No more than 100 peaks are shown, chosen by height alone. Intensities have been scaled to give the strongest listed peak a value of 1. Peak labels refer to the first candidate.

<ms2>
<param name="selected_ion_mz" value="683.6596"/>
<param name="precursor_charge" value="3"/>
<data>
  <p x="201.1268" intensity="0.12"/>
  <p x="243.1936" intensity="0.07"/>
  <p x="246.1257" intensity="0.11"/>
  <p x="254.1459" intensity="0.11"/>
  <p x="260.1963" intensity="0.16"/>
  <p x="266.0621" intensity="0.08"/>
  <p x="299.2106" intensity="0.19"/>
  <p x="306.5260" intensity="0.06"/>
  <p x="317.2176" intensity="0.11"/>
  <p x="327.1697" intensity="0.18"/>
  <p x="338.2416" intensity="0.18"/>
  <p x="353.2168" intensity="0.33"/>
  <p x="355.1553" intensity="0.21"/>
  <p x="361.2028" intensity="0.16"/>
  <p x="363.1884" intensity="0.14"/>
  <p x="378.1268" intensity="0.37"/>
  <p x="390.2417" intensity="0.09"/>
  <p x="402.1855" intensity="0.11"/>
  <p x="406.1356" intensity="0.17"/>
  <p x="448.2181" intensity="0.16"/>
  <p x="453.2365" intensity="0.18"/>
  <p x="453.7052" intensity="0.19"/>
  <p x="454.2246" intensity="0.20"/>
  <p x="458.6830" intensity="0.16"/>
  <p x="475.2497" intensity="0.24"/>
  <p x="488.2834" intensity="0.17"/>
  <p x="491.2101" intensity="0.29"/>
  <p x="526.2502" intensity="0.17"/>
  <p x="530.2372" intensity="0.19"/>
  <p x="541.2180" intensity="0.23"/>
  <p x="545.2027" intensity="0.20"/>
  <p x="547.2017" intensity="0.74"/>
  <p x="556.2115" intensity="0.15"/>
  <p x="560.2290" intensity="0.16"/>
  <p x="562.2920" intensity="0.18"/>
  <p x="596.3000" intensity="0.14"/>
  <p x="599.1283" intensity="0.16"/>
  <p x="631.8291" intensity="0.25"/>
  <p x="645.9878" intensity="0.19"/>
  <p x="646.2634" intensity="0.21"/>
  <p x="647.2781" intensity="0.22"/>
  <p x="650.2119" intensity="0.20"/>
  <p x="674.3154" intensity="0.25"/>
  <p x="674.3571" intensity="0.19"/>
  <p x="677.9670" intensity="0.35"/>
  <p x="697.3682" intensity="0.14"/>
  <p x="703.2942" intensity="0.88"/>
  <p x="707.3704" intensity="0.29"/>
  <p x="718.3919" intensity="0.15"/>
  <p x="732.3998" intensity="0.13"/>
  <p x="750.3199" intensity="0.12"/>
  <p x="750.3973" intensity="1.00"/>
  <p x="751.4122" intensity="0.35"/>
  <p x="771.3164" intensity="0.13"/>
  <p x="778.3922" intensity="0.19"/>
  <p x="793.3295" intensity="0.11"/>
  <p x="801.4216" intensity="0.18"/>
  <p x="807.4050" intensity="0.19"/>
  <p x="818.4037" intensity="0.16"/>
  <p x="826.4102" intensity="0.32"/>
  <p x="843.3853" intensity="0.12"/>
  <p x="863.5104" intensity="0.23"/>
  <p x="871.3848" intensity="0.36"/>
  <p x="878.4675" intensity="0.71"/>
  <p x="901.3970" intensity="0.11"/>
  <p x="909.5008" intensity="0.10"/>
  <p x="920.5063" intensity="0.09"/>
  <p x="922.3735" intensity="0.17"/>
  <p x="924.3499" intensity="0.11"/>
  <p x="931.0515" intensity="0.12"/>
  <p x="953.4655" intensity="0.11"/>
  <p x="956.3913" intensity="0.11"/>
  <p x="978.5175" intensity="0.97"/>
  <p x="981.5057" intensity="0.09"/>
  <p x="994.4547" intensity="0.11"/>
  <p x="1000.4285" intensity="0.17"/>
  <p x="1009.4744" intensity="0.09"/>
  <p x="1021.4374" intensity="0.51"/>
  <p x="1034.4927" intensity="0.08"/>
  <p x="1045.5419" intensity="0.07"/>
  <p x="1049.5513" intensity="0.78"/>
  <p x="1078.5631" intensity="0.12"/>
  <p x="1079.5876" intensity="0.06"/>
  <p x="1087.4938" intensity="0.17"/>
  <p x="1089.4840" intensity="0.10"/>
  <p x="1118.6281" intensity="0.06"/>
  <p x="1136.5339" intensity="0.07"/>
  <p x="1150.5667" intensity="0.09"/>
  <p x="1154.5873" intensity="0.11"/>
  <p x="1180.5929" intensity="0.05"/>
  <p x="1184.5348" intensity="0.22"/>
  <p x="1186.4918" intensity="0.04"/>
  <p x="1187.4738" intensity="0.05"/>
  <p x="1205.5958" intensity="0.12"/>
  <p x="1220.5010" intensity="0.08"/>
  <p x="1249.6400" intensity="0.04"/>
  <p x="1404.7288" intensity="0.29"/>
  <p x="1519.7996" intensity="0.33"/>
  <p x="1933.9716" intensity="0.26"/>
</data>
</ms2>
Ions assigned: {"260.1963": "y_2 +IK", "750.3973": "y_6", "978.5175": "y_8 +DI", "1049.5513": "y_9 +A", "1249.6400": "y_11 +AE", "801.4216": "y_15++", "878.4675": "y_17++ +PG", "547.2017": "b_5", "646.2634": "b_6 +V", "703.2942": "b_7 +G", "871.3848": "b_9 +PA", "1000.4285": "b_10 +E", "1186.4918": "b_12 +AD", "732.3998": "y_6-H2O", "266.0621": "a_2", "843.3853": "a_9", "353.2168": "internal-PGVV"}
Best match: C(cys)APGVVGPAEADIDFDIIK - 0.85; else another sequence or form - 0.15
Modified residues: cysteinylation on C1
Molecular formula: C89H141N21O30S2
Mass error: -1.2 ppm
Bond coverage: 12 of 18
Organism: Homo sapiens
Observed mass: 2047.957 Da

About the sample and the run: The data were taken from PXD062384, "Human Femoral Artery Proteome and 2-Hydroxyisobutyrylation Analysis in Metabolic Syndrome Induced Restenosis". Sample origin: Homo sapiens. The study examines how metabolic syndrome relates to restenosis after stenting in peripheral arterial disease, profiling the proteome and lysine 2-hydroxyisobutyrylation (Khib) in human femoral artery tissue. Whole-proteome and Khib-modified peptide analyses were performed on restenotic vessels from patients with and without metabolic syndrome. enzyme=trypsin. Instrument for these spectra: timsTOF Pro. Processing: isotope clusters collapsed and converted to charge 1; other peaks left as measured.